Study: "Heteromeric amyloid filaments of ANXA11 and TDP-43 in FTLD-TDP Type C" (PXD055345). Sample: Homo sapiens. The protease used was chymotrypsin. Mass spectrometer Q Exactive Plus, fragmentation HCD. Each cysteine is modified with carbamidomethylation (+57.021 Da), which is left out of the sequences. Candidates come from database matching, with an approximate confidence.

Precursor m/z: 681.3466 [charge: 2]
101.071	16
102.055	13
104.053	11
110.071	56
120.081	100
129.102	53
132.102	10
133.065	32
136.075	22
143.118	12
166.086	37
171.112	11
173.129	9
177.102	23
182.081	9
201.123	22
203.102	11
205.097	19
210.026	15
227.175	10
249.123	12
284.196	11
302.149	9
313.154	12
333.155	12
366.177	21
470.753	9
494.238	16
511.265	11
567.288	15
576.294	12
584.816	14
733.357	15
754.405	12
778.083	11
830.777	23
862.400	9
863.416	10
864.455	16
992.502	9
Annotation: y1 166.086, y2 313.154, y9²⁺ 567.288, b3 366.177, b4 494.238, b7 864.455, b8 992.502, b6-H2O 733.357, a2 201.123, internal GF-CO 177.102, internal GF 205.097, internal QGF 333.155, Imm-Q 101.071, Imm-E 102.055, Imm-H 110.071, Imm-F 120.081
ID: DLHQKEIQGFF (99%)
PTMs: none
Molecular formula: C63H92N16O18
Monoisotopic mass: 1360.6776 Da
Bond coverage: 7 of 10
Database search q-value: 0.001
Neutral mass: 1360.679 Da
Cleavage: one end was not made by the enzyme
Order taken from the database: D1-L2, K5-I7